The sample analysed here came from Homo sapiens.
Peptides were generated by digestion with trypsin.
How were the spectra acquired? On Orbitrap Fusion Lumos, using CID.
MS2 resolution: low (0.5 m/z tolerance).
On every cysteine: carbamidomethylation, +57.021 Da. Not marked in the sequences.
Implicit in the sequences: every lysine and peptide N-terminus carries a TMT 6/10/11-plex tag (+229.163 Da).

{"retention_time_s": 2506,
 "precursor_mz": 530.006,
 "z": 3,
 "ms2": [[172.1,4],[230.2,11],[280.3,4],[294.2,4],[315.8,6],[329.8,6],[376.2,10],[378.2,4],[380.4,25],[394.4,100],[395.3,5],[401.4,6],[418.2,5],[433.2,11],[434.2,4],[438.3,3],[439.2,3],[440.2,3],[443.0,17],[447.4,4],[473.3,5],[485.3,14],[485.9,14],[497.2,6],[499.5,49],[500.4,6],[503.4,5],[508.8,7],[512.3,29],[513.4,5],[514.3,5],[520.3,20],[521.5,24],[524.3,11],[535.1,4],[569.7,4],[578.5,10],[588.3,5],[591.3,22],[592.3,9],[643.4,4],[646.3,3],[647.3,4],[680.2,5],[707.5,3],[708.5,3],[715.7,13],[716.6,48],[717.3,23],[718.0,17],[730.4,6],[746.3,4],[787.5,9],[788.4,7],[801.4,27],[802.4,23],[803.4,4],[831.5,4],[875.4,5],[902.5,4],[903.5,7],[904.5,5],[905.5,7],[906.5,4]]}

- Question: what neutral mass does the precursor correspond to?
  Multiplying (m/z − 1.00728) by 3 gives a neutral mass of 1586.996 Da.

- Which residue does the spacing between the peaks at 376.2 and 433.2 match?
  Here the gap is 57.0, a match for glycine (G) with its residue mass of 57.0.

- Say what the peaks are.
  376.2 (y1); 433.2 (y2); 520.3 (y3); 591.3 (y4); 801.4 (y6); 787.5 (b3); 394.4 (b3^2); 443.0 (b4^2); 499.5 (b5^2); 578.5 (b7^2); 524.3 (parent-18^3); 434.2 (y2 iso1); 592.3 (y4 iso1)

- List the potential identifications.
  1) KAEPLASGK (very strong)

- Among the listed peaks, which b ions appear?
  b3, b4, b5 and b7.

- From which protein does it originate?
  G protein-regulated inducer of neurite outgrowth 1 (GPRIN1, Q7Z2K8), residues 677 to 685.

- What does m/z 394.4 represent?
  m/z 394.4, ion b3^2, the first 3 residues (KAE), charge 2+.